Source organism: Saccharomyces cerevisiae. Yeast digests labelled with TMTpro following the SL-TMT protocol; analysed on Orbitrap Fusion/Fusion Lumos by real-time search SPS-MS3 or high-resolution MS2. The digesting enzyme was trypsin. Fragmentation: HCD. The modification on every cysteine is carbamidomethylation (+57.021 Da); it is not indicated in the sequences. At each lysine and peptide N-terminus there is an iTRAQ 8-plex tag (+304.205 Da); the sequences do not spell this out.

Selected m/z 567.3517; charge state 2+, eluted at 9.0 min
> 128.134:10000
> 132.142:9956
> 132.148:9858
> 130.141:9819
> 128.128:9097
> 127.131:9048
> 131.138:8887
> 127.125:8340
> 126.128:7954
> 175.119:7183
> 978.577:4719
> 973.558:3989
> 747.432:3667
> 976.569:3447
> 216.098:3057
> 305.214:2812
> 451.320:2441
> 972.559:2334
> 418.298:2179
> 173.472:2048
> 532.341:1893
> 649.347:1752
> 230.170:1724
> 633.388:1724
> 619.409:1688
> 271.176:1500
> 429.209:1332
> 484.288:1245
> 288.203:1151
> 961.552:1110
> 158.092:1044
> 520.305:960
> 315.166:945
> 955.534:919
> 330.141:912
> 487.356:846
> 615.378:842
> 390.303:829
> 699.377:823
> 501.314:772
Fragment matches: 175.12 is y1, 288.20 is y2, 501.31 is y4, 418.30 is b1, 532.34 is b2, 633.39 is b3, 747.43 is b4, 158.09 is y1-17, 271.18 is y2-17, 484.29 is y4-17, 699.38 is y6-17, 615.38 is b3-18, 390.30 is a1, 305.21 is whole tag
Candidates, best first:
- LNTNVIR, probability 99%
Calculated mass: 1132.6871 Da | Mass error: +1.5 ppm | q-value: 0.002 | Protein: 1,3-beta-glucanosyltransferase GAS1 (GAS1, P22146) | Residues: 84-90 | Order not fixed by the main ion series: none